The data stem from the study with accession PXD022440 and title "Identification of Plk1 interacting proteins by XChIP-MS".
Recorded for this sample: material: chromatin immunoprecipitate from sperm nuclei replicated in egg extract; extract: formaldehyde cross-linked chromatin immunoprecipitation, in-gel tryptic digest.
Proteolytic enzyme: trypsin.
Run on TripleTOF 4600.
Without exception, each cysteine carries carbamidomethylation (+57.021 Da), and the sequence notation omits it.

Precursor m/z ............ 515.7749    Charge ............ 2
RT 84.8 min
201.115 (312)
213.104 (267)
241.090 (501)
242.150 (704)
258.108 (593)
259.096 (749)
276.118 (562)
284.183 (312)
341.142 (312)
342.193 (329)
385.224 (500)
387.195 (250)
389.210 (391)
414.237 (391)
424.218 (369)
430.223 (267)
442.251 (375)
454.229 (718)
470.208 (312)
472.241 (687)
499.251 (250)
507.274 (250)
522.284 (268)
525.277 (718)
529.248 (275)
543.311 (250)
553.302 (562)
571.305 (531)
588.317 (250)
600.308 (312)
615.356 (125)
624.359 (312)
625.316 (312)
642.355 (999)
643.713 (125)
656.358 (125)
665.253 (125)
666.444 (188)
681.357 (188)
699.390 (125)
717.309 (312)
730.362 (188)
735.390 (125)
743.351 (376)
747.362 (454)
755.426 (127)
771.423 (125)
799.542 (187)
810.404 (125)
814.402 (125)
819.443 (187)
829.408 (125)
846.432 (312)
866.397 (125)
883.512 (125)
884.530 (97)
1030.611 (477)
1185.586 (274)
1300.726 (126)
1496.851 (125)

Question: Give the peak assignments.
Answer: 276.12 = y2, 389.21 = y3, 747.36 = y7, 846.43 = y8, 571.31 = b6, 642.36 = b7, 755.43 = b8, 883.51 = b9, 258.11 = y2-18, 259.10 = y2-17, 499.25 = y5-18, 829.41 = y8-17, 553.30 = b6-18, 507.27 = parent-17(2+), 387.20 = VTEG internal

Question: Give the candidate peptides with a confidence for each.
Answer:
1. AIVTEGALQE: high

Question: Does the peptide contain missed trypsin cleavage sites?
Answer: No.

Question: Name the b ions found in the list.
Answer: b6, b7, b8 and b9.

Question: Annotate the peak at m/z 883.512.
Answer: The annotation at m/z 883.512 is b9, which stands for the first 9 residues (AIVTEGALQ), charge 1+.